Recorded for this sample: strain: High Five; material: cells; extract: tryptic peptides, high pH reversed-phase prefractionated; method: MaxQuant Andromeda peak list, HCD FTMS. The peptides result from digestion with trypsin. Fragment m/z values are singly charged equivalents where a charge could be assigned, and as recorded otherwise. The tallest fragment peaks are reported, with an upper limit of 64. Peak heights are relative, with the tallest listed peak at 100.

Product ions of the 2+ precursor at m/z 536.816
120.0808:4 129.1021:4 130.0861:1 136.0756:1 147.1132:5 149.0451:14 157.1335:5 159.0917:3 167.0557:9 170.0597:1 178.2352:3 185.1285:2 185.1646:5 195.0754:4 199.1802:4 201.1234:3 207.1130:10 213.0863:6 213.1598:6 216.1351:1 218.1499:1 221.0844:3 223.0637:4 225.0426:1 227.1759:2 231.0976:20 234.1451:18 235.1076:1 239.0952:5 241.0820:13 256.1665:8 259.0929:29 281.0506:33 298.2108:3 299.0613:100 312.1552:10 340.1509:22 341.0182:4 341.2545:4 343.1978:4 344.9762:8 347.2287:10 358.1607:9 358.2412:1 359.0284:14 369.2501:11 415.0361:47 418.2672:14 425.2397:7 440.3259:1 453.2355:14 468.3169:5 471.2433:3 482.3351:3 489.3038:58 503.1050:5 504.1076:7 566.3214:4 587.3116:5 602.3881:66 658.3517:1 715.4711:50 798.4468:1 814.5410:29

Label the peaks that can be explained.
147.1132 is y1 +K | 234.1451 is y2 +S | 347.2287 is y3 +I | 418.2672 is y4 +A | 489.3038 is y5 +A | 602.3881 is y6 +I | 715.4711 is y7 +L | 358.2412 is y7 2+ | 814.5410 is y8 +V | 259.0929 is b2 +EE | 358.1607 is b3 +V | 471.2433 is b4 +L | 129.1021 is y1-H2O | 130.0861 is y1-NH3 | 216.1351 is y2-H2O | 241.0820 is b2-H2O | 340.1509 is b3-H2O | 453.2355 is b4-H2O | 566.3214 is b5-H2O | 231.0976 is a2 | 157.1335 is internal-IA-CO | 185.1285 is internal-IA | 185.1646 is internal-VL-CO | 199.1802 is internal-LI-CO | 201.1234 is internal-IS | 213.1598 is internal-VL | 227.1759 is internal-LI | 256.1665 is internal-IAA | 298.2108 is internal-LIA | 343.1978 is internal-AAIS | 369.2501 is internal-LIAA

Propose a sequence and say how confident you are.
EEVLIAAISK
Conf.: confident

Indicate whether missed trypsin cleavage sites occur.
No missed cleavages.

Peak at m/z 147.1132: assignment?
The peak at m/z 147.1132 is the ion y1, which here means the last residue (K), charge 1+.